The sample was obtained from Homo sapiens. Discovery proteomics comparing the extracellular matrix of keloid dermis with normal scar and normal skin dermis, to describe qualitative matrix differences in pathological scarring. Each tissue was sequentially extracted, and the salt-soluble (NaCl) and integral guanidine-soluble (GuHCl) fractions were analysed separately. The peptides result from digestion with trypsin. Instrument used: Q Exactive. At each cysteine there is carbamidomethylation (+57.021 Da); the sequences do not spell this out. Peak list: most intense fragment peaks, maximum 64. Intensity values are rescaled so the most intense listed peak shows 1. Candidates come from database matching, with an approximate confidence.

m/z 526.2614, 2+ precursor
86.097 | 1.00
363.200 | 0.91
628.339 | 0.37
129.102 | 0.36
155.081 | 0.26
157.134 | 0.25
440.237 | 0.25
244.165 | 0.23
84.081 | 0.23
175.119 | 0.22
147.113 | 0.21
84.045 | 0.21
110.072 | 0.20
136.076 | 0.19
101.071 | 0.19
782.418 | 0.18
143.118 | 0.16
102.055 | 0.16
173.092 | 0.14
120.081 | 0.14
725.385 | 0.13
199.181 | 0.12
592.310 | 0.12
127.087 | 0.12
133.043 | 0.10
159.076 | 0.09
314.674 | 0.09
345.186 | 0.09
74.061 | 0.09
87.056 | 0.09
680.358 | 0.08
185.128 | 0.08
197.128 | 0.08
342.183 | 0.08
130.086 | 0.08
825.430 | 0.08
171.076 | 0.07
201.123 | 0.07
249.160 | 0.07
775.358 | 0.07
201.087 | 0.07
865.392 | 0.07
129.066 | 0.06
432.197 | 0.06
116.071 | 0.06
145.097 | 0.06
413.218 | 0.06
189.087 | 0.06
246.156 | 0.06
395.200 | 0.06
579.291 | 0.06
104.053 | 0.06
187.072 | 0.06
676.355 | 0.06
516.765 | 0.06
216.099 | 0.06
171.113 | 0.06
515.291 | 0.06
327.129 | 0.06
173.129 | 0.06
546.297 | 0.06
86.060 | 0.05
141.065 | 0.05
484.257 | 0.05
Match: GDPGPP[Oxidation]GIP[Oxidation]GR (confidence 75%)
Interpreted peaks: Imm-L/I (86.097), y1 (175.119), y6++ (314.674), b4 (327.129), y3 (345.186), y7++ (363.200), y9++ (440.237), y5 (515.291), y6 (628.339), y8 (782.418)